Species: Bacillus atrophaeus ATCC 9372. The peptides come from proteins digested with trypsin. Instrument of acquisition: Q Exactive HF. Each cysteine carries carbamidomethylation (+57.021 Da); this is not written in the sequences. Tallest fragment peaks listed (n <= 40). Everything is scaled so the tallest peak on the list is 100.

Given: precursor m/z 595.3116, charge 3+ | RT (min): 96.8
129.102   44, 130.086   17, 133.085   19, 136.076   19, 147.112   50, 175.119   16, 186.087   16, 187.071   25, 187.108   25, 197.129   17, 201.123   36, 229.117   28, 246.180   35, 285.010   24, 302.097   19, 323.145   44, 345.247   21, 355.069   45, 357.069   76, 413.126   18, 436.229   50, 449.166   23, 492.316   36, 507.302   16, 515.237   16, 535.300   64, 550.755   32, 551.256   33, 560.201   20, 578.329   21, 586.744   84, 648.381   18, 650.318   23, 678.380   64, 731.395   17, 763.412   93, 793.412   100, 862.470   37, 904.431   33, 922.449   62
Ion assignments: y1 +K 147.112; y2 +V 246.180; y3 +V 345.247; y4 +F 492.316; y6 +GE 678.380; y7 +D 793.412; y8 +E 922.449; y13²⁺ 731.395; b2 +GQ 186.087; b3 +H 323.145; b4 +I 436.229; b5 +V 535.300; b6 +L 648.381; b7 +D 763.412; b8 +V 862.470; y1-H2O 129.102; y1-NH3 130.086; y8-H2O 904.431; a5 507.302; internal-GE 187.071; internal-LD-CO 201.123; internal-LD 229.117; internal-EDG 302.097; internal-DGEF 449.166
Candidate: GQHIVLDVEDGEFVVK
Confidence: firm, 99%
Competing matches: n/a
Modified residues: none
Mass error: -1.3 ppm
Explained intensity: 66%
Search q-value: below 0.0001
Precursor neutral mass: 1782.913 Da
Stretches of unproven order: G1-Q2, G11-E12